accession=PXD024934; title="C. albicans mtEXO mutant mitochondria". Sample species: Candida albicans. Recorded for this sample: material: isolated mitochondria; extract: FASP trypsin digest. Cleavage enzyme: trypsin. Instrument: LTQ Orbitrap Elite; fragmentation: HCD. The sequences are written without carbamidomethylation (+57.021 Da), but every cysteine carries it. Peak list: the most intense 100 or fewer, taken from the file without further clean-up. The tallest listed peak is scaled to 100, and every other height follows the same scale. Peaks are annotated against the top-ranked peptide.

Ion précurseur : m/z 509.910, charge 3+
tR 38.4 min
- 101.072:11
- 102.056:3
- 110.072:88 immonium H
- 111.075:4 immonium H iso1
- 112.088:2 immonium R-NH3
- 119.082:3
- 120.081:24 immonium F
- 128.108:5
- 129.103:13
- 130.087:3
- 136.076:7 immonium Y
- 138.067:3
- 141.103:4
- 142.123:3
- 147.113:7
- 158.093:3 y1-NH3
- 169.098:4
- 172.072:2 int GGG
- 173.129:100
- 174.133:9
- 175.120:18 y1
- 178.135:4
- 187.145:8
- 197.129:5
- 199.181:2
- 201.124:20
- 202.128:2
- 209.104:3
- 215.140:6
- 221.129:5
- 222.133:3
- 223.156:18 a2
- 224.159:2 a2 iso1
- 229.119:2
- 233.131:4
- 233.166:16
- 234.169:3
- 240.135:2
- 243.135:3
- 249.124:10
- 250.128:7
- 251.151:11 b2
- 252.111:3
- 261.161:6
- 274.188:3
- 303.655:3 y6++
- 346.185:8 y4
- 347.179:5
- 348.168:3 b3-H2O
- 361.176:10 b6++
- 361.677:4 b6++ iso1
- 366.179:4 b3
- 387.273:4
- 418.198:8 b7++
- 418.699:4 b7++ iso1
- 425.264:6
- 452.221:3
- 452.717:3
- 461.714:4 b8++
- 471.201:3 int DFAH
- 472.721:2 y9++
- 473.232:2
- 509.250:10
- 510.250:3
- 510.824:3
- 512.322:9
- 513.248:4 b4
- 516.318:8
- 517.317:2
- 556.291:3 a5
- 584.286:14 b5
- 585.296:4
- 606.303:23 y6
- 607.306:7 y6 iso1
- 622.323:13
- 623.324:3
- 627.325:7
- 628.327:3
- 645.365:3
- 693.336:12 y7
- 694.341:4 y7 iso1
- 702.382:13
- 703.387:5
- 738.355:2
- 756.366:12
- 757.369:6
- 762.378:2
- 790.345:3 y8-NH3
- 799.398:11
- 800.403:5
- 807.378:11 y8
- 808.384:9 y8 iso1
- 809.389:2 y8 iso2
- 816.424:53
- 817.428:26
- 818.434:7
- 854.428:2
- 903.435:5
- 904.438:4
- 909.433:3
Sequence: HIDFAHNSPYGGGR (confident)
PTMs: none; Chemical formula: C67H94N22O20; Theoretical neutral mass: 1526.7015 Da; Explained intensity: 38%; Bond coverage: 9 of 13; Order taken from the database: H1-I2, P9-Y10
Looks chimeric with: LFESDHIR, 2+, precursor 508.76. Ions: b2 261.16, y3 425.26, y5 627.33, y6 756.37, y7 903.44